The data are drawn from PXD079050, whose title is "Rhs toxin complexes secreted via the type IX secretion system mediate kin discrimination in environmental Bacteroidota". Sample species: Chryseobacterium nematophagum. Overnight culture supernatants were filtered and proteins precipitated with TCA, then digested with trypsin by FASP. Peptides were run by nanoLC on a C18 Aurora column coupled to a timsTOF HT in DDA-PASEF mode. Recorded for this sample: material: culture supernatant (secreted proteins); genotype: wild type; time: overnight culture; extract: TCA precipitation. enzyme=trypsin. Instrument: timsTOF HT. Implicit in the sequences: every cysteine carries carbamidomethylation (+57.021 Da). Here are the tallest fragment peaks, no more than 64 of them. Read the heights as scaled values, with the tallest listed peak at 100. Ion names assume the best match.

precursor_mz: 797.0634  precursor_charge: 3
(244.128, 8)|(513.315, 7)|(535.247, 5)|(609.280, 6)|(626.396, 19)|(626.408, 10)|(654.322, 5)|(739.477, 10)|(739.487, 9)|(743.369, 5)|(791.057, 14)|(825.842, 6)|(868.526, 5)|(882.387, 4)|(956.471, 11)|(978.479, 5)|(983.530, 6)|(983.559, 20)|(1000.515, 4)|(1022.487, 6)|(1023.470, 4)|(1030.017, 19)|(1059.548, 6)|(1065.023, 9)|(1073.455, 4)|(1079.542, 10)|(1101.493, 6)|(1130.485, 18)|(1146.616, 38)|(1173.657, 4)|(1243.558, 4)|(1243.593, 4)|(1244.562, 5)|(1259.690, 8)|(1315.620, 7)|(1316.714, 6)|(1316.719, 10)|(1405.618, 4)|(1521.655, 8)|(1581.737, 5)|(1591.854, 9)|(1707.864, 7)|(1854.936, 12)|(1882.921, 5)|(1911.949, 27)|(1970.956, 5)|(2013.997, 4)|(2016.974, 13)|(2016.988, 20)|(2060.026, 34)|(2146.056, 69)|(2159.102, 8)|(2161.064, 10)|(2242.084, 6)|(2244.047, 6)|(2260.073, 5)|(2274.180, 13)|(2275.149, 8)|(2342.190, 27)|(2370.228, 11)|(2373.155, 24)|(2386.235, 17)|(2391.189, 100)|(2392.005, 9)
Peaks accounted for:
513.32 → y4
626.40 → y5 +I
739.49 → y6 +I
868.53 → y7 +E
983.56 → y8 +D
1146.62 → y9 +Y
1259.69 → y10 +I
1316.72 → y11 +G
1707.86 → y14 +DFE
1854.94 → y15 +F
1911.95 → y16 +G
956.47 → y16^2+
1030.02 → y17^2+ +F
2146.06 → y18 +S
2274.18 → y19 +K
244.13 → b2 +DK
535.25 → b5 +SFG
1073.46 → b9
1130.49 → b10 +G
1243.56 → b11 +I
1521.66 → b13 +YD
825.84 → b14^2+ +E
882.39 → b15^2+ +I
1065.02 → y18-NH3^2+
791.06 → precursor-H2O^3+
1244.56 → b11 M+1
Interpretation: DKSFGFDFEGIYDEIITHKK, 99%
Modified residues: none | Molecular formula: C111H161N25O34 | Precursor mass error: +1.9 ppm | Explained intensity: 45% | Backbone bonds with an ion: 14 of 19 | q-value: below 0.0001 | Measured neutral mass: 2388.168 Da | Order not fixed by the main ion series: D7-E9, T17-K20